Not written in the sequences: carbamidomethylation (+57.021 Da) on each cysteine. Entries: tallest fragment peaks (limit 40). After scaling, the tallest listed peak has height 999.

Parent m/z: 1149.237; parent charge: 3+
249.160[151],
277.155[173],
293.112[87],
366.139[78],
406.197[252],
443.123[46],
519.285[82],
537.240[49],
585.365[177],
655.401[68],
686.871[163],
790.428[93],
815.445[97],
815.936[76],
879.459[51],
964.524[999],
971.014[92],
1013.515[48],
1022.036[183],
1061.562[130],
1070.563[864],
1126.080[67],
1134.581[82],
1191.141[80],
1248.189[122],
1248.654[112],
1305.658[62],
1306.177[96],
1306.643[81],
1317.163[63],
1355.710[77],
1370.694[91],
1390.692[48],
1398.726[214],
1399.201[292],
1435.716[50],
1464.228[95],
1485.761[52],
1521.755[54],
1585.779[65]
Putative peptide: IYELMGEDNLQPN(+0.98)GIQGSLPLSERPALGNYR, 0.90
Cleavages seen: 14 of 30; Organism: Dreissena polymorpha
Assigned peaks: 249.160 = a2, 277.155 = b2, 293.112 = internal YE, 406.197 = b3, 519.285 = b4, 537.240 = internal YELM, 686.871 = y12²⁺, 790.428 = y7, 815.445 = y15²⁺, 879.459 = y16²⁺, 964.524 = y18²⁺, 1013.515 = y19-NH3²⁺, 1022.036 = y19²⁺, 1061.562 = y20-H2O²⁺, 1070.563 = y20²⁺, 1126.080 = y21-NH3²⁺, 1134.581 = y21²⁺, 1191.141 = y22²⁺, 1305.658 = y24²⁺, 1355.710 = y12-NH3, 1398.726 = y26²⁺, 1464.228 = y27²⁺

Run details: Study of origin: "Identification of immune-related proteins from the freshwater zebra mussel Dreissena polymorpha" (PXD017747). This sample is of Dreissena polymorpha origin. Protease: trypsin. Acquisition was done on Q Exactive HF.